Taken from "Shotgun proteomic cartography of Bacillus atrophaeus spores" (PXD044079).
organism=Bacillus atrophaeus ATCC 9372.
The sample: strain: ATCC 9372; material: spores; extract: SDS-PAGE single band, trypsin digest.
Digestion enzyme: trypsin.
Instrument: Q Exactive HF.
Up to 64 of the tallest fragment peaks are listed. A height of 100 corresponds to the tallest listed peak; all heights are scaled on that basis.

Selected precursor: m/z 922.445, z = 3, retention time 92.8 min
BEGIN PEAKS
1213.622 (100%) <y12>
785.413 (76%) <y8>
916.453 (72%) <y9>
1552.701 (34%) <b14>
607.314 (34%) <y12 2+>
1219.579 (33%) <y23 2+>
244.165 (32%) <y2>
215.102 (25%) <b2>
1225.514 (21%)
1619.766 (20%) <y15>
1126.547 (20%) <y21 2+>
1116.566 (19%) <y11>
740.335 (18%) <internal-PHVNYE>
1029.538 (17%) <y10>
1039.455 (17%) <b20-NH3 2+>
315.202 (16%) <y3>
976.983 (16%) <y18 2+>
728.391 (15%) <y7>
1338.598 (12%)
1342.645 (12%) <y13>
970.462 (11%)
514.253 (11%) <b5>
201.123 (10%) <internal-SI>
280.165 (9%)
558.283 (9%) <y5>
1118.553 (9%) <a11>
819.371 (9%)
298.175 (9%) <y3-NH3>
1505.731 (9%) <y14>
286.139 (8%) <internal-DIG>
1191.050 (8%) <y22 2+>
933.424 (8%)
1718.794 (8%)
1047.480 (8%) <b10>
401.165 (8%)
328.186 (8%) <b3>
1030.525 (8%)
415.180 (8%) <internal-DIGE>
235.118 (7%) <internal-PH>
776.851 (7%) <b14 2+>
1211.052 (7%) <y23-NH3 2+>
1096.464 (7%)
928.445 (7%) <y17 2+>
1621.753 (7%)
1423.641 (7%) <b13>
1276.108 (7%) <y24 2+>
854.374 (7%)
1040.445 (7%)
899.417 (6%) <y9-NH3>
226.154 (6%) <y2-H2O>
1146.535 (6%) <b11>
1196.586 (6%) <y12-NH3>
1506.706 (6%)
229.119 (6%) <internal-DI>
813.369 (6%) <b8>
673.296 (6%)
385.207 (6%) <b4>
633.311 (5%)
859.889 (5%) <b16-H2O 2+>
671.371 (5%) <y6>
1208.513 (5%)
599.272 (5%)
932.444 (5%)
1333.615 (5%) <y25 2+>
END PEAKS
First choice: VDIGEGQNPHVNYEPSIMGGLNEAPK - very strong
PTMs: none
Molecular formula: C119H185N33O41S
Calculated monoisotopic mass: 2764.3126 Da
Explained intensity: 83%
Cleavages seen: 21 of 25
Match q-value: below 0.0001
Protein's organism: Bacillus atrophaeus
Order not fixed by the main ion series: G6-N8, N22-E23, P25-K26